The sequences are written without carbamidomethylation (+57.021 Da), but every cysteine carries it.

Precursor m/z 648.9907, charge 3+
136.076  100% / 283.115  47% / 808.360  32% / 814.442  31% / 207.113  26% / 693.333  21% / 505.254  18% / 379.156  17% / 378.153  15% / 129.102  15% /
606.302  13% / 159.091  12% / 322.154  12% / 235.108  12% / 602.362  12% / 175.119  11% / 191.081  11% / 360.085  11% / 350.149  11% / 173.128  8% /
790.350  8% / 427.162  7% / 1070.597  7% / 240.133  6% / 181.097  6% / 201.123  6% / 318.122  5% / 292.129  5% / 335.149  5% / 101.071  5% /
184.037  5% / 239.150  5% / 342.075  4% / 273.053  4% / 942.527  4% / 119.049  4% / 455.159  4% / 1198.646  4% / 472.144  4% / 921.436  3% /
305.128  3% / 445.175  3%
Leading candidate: YAYWYQQKPDQSIVR, probability 99%
Modified residues: none
Mass error: -1.4 ppm
Cleavages seen: 6 of 14
Precursor neutral mass: 1943.950 Da
Labelled peaks:
175.12	y1
602.36	y5
814.44	y7
1070.60	y9
1198.65	y10
235.11	b2
207.11	a2
173.13	int. SI-28
201.12	int. SI
292.13	int. YQ
322.15	int. YW-28
350.15	int. YW
101.07	immonium Q
136.08	immonium Y
159.09	immonium W

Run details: Material from Rattus norvegicus was analysed. Recorded for this sample: method: nanoLC-MS/MS, data-dependent acquisition, label-free. Protein cleavage by trypsin.